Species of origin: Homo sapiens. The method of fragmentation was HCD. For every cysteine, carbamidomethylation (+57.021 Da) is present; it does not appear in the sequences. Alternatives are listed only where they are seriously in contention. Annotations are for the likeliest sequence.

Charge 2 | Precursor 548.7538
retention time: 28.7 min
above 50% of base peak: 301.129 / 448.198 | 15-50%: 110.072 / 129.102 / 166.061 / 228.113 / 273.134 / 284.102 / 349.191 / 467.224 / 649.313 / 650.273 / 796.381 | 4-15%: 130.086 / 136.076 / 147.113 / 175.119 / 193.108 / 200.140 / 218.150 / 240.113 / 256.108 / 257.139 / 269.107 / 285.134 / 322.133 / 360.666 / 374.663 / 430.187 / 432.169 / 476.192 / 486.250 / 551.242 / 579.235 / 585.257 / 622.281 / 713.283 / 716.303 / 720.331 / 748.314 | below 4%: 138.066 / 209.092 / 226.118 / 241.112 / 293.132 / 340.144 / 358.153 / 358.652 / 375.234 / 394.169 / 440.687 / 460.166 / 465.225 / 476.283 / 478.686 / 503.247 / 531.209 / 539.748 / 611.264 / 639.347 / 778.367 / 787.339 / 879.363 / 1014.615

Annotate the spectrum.
301.13 is b2; 448.20 is b3; 796.38 is y6; 110.07 is immonium H; 129.10 is y1-H2O; 273.13 is a2; 467.22 is y7++; 349.19 is y3; 649.31 is y5; 430.19 is b3-H2O; 218.15 is y2; 269.11 is internal-HM; 486.25 is y4; 130.09 is y1-NH3; 136.08 is immonium Y; 147.11 is y1; 579.24 is internal-FYHM; 432.17 is internal-YHM; 748.31 is b5; 374.66 is b5++; 285.13 is internal-HF; 585.26 is internal-HFYH; 200.14 is y2-H2O; 257.14 is internal-HF-CO; 340.14 is internal-HMA; 241.11 is internal-HM-CO; 539.75 is parent-H2O++; 611.26 is b4; 879.36 is b6

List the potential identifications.
YHFYHMAK
P(correct): 0.99

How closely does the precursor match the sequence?
With a calculated m/z of 548.7553, the error comes to -2.7 ppm.

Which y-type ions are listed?
y1, y2, y3, y4, y5, y6 and y7.

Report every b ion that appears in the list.
b2, b3, b4, b5 and b6.

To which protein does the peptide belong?
Sulfotransferase 1A1 (SULT1A1, P50225), residues 140 to 147; it is shared, with other genes numbering 1.